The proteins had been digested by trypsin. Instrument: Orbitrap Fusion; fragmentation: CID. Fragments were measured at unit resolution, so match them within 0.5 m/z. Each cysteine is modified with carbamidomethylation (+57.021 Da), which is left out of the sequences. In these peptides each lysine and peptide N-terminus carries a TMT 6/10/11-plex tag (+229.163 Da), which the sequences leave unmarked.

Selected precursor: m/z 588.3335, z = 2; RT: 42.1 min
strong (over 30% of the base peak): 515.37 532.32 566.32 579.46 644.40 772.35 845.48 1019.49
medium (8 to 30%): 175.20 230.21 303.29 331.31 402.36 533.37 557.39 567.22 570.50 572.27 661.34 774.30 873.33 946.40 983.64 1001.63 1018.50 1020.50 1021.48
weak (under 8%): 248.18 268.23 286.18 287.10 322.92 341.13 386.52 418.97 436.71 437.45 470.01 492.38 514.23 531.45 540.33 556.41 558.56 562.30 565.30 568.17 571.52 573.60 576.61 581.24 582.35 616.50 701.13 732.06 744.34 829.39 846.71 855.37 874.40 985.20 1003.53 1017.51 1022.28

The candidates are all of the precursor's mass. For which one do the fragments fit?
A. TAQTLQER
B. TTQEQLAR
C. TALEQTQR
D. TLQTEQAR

C, which is TALEQTQR. Matches among the b and y ions: 7 for A, 6 for B, 13 for C and 6 for D.

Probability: 99%
Fragment ions: 175.20 = y1; 286.18 = y2-NH3; 303.29 = y2 or a1; 331.31 = b1; 402.36 = b2; 514.23 = y4-H2O; 515.37 = b3; 532.32 = y4; 533.37 = y4 isotope; 579.46 = prec-H2O²⁺; 644.40 = b4; 661.34 = y5; 772.35 = b5; 774.30 = y6; 845.48 = y7; 855.37 = b6-H2O; 873.33 = b6; 874.40 = b6 isotope; 983.64 = b7-H2O; 1001.63 = b7